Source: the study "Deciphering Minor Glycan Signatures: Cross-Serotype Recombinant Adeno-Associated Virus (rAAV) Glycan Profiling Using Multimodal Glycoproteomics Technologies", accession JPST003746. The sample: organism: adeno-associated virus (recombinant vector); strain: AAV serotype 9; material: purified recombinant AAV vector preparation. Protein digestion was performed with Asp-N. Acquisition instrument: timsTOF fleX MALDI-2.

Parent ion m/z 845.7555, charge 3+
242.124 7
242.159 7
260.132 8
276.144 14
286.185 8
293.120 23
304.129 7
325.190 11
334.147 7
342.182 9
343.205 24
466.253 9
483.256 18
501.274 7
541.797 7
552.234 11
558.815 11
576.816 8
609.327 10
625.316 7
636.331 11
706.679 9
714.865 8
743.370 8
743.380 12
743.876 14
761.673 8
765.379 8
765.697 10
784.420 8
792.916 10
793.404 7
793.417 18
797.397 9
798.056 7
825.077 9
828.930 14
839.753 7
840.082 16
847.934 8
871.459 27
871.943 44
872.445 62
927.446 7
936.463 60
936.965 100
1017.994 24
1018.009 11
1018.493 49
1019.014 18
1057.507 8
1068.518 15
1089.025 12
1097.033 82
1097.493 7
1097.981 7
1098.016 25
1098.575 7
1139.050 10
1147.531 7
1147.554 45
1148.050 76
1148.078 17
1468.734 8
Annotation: 609.33 = y5+, 871.46 = y7+, 714.87 = y12++, 743.38 = y13++, 792.92 = y14++, 871.94 = y16++, 936.46 = y17++, 1017.99 = y18++, 1068.52 = y19++, 1097.03 = y20++, 1147.55 = y21++, 1468.73 = y13-NH3+, 1139.05 = y21-NH3++, 325.19 = b4-H2O+, 483.26 = b6-H2O+, 839.75 = p-H2O+++, 840.08 = p-NH3+++, 743.88 = y13++ M+1, 793.42 = y14++ M+1, 872.45 = y16++ M+1, 936.97 = y17++ M+1, 1018.49 = y18++ M+1, 1148.05 = y21++ M+1
Possible identities: {"GALTGTYESAVGNAESRYVLTGRY": "strong, 90%"}
Molecular formula: C110H171N31O38
Explained intensity: 64%
Bonds covered: 11 of 23
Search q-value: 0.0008
Observed mass: 2534.245 Da